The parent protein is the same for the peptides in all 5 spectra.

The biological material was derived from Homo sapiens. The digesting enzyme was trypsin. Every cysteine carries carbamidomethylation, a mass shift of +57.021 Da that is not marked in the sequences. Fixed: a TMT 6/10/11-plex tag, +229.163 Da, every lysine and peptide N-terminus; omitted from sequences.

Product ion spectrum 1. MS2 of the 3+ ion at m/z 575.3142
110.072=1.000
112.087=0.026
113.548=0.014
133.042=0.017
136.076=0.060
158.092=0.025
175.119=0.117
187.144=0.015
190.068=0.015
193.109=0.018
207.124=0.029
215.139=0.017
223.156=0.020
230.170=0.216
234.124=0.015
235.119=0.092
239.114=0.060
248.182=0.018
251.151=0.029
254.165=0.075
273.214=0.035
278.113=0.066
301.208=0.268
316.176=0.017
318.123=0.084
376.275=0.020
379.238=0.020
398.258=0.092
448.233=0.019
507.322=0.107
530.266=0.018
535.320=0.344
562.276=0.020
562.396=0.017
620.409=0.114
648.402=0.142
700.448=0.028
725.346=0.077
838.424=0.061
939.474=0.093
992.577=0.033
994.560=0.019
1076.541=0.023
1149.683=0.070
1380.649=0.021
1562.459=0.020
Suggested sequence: APHLHTLYNICR
Posterior probability: 99%
Matched peaks:
110.072 → H immonium
112.087 → R-17 immonium
133.042 → C(cam) immonium
136.076 → Y immonium
158.092 → y1-17
175.119 → y1
187.144 → int(TL-28)
207.124 → int(PH-28)
215.139 → int(TL)
223.156 → int(HL-28)
230.170 → whole tag
235.119 → int(PH)
239.114 → int(HT)
251.151 → int(HL)
273.214 → a1
278.113 → int(YN)
301.208 → b1
318.123 → y2-17
398.258 → b2
448.233 → y3
507.322 → a3
535.320 → b3
562.276 → y4
620.409 → a4
648.402 → b4
725.346 → y5
838.424 → y6
939.474 → y7
1076.541 → y8

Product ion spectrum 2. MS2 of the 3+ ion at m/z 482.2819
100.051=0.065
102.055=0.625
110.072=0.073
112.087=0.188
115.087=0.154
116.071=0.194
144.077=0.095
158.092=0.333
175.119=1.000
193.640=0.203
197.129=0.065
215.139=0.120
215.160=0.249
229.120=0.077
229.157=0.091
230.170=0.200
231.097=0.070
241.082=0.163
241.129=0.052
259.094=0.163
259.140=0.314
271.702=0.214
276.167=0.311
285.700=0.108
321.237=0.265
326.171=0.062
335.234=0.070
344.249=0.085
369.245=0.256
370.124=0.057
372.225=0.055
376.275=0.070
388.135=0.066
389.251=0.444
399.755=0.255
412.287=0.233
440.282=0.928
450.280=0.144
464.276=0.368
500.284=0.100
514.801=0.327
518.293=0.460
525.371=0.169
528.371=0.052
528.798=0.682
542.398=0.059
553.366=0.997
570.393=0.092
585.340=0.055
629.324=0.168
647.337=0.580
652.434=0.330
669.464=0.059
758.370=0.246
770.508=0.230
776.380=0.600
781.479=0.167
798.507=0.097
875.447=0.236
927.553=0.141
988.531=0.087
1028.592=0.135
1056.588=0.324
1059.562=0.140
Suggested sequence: RALVEEEITR
Posterior probability: 99%
Matched peaks:
102.055 → E immonium
112.087 → R-17 immonium
158.092 → y1-17
175.119 → y1
193.640 → b1^2+
197.129 → int(IT-18)
215.139 → int(IT)
229.120 → int(VE)
229.157 → b2^2+
230.170 → whole tag
231.097 → int(EE-28)
241.082 → int(EE-18)
259.094 → int(EE)
259.140 → y2-17
276.167 → y2
285.700 → b3^2+
335.234 → b4^2+
370.124 → int(EEE-18)
372.225 → y3-17
388.135 → int(EEE)
389.251 → y3
399.755 → b5^2+
440.282 → b2-17
464.276 → b6^2+
500.284 → y4-18
518.293 → y4
528.798 → b7^2+
542.398 → a3
553.366 → b3-17
570.393 → b3
585.340 → b8^2+
629.324 → y5-18
647.337 → y5
652.434 → b4-17
669.464 → b4
758.370 → y6-18
770.508 → a5
776.380 → y6
781.479 → b5-17
798.507 → b5
875.447 → y7
927.553 → b6
988.531 → y8
1028.592 → a7
1056.588 → b7
1059.562 → y9

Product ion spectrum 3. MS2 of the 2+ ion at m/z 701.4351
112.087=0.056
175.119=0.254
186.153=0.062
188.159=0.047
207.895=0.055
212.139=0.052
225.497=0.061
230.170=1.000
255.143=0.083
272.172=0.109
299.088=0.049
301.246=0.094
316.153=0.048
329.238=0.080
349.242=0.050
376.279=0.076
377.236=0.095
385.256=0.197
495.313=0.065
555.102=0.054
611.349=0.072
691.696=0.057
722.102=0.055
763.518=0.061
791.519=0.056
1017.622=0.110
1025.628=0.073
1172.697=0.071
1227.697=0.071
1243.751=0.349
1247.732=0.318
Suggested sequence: FGKPELPR
Posterior probability: 98%
Matched peaks:
112.087 → R-17 immonium
175.119 → y1
230.170 → whole tag
255.143 → y2-17
272.172 → y2
349.242 → a1
377.236 → b1
385.256 → y3
611.349 → y5
763.518 → a3
791.519 → b3
1017.622 → b5
1025.628 → y7

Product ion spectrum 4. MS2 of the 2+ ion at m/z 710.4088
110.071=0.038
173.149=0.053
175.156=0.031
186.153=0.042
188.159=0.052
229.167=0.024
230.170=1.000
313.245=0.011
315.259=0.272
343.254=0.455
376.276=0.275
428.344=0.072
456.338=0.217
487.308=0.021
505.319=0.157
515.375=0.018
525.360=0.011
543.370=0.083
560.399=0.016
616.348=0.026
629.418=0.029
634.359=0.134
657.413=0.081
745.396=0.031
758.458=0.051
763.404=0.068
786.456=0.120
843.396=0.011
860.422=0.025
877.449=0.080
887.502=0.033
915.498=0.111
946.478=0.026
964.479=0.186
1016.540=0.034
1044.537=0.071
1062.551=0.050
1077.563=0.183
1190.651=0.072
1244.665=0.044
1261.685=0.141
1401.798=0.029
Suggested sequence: LLSNEEEK
Posterior probability: 99%
Matched peaks:
230.170 → whole tag
315.259 → a1
343.254 → b1
376.276 → y1
428.344 → a2
456.338 → b2
487.308 → y2-18
505.319 → y2
515.375 → a3
525.360 → b3-18
543.370 → b3
616.348 → y3-18
629.418 → a4
634.359 → y3
657.413 → b4
745.396 → y4-18
758.458 → a5
763.404 → y4
786.456 → b5
860.422 → y5-17
877.449 → y5
887.502 → a6
915.498 → b6
964.479 → y6
1016.540 → a7
1044.537 → b7
1077.563 → y7

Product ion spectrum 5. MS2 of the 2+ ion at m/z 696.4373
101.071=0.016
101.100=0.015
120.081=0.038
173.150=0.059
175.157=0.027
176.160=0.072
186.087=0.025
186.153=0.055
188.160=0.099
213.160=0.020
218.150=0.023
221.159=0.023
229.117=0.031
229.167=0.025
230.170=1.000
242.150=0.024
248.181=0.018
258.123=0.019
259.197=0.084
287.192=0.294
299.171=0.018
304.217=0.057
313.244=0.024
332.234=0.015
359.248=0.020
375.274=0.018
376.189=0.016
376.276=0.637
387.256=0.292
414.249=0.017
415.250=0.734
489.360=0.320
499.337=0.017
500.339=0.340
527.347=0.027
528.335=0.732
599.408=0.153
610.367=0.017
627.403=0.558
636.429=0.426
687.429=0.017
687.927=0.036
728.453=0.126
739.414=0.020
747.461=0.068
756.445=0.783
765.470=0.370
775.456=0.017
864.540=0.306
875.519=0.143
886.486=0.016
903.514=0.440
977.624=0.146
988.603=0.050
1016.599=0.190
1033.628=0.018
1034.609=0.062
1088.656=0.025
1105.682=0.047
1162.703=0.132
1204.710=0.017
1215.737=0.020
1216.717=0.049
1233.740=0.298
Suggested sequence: GQLVEFLK
Posterior probability: 99%
Matched peaks:
101.071 → Q immonium
120.081 → F immonium
213.160 → int(LV)
229.117 → int(VE)
230.170 → whole tag
242.150 → int(QL)
259.197 → a1
287.192 → b1
359.248 → y1-17
376.189 → int(VEF)
376.276 → y1
387.256 → a2
415.250 → b2
489.360 → y2
500.339 → a3
528.335 → b3
599.408 → a4
627.403 → b4
636.429 → y3
687.429 → prec-18^2+
687.927 → prec-17^2+
728.453 → a5
739.414 → b5-17
747.461 → y4-18
756.445 → b5
765.470 → y4
864.540 → y5
875.519 → a6
886.486 → b6-17
903.514 → b6
977.624 → y6
988.603 → a7
1016.599 → b7
1088.656 → y7-17
1105.682 → y7

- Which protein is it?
  Cyclin-G-associated kinase (GAK, O14976).

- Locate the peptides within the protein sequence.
  LLSNEEEK (71-78), GQLVEFLK (128-135), RALVEEEITR (211-220), APHLHTLYNICR (479-490), FGKPELPR (749-756).

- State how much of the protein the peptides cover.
  46 of 1311 residues (4%).